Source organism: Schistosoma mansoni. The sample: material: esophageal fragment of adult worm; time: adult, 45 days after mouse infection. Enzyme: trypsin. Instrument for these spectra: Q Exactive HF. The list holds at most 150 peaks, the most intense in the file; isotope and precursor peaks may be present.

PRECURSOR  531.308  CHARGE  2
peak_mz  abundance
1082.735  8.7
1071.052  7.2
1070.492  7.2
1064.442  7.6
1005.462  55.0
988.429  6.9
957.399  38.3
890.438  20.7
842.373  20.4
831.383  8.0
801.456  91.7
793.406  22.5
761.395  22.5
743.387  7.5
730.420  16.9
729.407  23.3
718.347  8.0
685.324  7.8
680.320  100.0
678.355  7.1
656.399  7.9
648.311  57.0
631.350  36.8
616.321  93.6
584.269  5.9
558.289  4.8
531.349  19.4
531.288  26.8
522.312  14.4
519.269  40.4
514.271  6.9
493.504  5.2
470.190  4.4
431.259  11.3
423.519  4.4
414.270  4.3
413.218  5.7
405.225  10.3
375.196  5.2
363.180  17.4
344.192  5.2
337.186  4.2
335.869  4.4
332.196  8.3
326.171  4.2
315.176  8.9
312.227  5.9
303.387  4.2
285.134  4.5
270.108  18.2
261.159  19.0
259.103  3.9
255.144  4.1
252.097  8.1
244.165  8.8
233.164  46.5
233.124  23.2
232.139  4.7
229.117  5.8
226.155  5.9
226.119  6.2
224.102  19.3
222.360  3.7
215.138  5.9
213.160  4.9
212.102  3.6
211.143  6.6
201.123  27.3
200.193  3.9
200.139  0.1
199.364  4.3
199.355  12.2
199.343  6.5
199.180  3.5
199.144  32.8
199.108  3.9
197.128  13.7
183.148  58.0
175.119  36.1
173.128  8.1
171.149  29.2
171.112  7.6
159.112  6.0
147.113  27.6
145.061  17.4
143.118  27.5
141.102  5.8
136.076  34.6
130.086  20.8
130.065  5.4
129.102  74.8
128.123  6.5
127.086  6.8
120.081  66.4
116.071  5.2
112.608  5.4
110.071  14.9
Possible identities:
- FIAVGTQLGR, near certain
Molecular formula: C48H80N14O13
Cleavages seen: 5 of 9
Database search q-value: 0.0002
From protein: RING-type domain-containing protein (A0A5K4F150)
Location: 54-63
Measured neutral mass: 1060.601 Da
Fragment matches: 120.081 immonium F, 175.119 y1, 232.139 y2, 233.164 a2, 261.159 b2, 332.196 b3, 431.259 b4, 631.350 y6, 730.420 y7, 801.456 y8
Probably mixed in: SGGGLSKDEIENMVR (3+), giving 145.061 b2, 259.103 b4, 405.225 y3, 519.269 y4, 648.311 y5, 761.395 y6, 831.383 b9, 890.438 y7, 1005.462 y8